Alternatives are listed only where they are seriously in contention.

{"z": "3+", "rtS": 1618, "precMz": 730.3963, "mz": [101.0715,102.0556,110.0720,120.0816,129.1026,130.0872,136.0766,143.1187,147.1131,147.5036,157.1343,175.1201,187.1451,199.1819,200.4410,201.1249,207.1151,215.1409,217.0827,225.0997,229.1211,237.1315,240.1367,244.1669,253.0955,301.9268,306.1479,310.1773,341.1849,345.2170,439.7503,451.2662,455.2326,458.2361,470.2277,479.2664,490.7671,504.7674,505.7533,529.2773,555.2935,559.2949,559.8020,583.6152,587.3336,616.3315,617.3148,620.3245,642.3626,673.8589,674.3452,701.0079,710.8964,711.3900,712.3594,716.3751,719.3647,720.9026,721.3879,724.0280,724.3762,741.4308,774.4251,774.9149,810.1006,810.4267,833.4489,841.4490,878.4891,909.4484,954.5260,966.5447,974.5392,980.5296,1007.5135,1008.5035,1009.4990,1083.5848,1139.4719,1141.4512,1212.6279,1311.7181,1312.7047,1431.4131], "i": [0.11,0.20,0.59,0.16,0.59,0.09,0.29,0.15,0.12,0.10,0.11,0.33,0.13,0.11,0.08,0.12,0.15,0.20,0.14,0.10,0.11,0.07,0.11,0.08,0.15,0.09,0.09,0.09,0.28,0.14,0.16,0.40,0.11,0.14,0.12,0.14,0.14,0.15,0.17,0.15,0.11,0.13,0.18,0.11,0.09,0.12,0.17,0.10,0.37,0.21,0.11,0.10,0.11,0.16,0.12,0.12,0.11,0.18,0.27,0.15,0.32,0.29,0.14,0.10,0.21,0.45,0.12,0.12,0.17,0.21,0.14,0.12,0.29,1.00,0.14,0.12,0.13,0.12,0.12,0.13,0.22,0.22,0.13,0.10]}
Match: IRLNESGAIEEVHVLAGPER (99%)
Modifications: none | Elemental formula: C94H157N29O31 | Theoretical neutral mass: 2188.1600 Da | Mass error: +3.2 ppm | Bond coverage: 9 of 19 | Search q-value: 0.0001 | Source protein: Uncharacterized protein (DEACI_0150, A0A8S0WKQ0)
Peak identities: 175.12 (y1) | 458.24 (y4) | 529.28 (y5) | 642.36 (y6) | 741.43 (y7) | 878.49 (y8) | 439.75 (y8++) | 841.45 (b8) | 1083.58 (b10) | 1212.63 (b11) | 1311.72 (b12) | 774.43 (b14++) | 716.38 (b13-NH3++) | 102.06 (imm. E) | 110.07 (imm. H)

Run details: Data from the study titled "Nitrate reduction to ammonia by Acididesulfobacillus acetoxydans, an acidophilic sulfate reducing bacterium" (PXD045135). Organism: Acididesulfobacillus acetoxydans. The sample: strain: DSM 29876; material: cells; medium: anoxic basal medium with glycerol and yeast extract; time: mid-exponential phase; treatment: nitrate as electron acceptor (20 mM nitrate). Proteolytic enzyme: trypsin. Acquired on Orbitrap Exploris 480 with HCD.